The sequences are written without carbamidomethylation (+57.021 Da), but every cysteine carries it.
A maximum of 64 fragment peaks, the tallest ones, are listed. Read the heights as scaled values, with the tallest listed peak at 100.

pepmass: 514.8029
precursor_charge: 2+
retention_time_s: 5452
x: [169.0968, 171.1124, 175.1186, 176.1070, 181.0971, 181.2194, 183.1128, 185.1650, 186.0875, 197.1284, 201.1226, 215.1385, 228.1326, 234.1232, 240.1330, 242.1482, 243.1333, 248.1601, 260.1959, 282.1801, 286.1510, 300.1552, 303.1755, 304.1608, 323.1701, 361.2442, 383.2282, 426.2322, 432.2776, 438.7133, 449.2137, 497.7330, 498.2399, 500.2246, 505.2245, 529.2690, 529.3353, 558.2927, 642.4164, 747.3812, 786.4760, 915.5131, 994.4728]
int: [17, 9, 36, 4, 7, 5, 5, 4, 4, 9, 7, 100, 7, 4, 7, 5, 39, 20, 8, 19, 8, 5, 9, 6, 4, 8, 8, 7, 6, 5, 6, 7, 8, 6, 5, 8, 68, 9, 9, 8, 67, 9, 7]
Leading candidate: LEGSLPALTK - secure, 99%
Chemical formula: C46H81N11O15 | Calculated mass: 1027.5914 Da | Intensity explained: 65% | Cleavages seen: 8 of 9 | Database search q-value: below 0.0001 | Taxon: Pseudomonas aeruginosa | Order not fixed by the main ion series: T9-K10
Explained peaks:
internal-PA: 169.0968
internal-SL-H2O: 183.1128
internal-SL: 201.1226
a2: 215.1385
b2: 243.1333
y2: 248.1601
internal-LPA: 282.1801
b3: 300.1552
y3: 361.2442
internal-PALT: 383.2282
y4: 432.2776
y5: 529.3353
y6: 642.4164
y8: 786.4760
y9: 915.5131

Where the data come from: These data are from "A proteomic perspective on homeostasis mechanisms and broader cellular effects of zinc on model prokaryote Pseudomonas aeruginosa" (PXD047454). Organism(s): Pseudomonas aeruginosa PAO1. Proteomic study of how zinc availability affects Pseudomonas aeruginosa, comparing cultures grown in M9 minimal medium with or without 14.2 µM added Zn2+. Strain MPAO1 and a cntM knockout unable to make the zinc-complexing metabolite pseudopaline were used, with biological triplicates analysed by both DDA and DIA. The sample: material: cells; medium: M9 minimal medium; time: 16 h (mid-log phase). Proteins were subjected to digestion with trypsin. Data acquired on Q Exactive.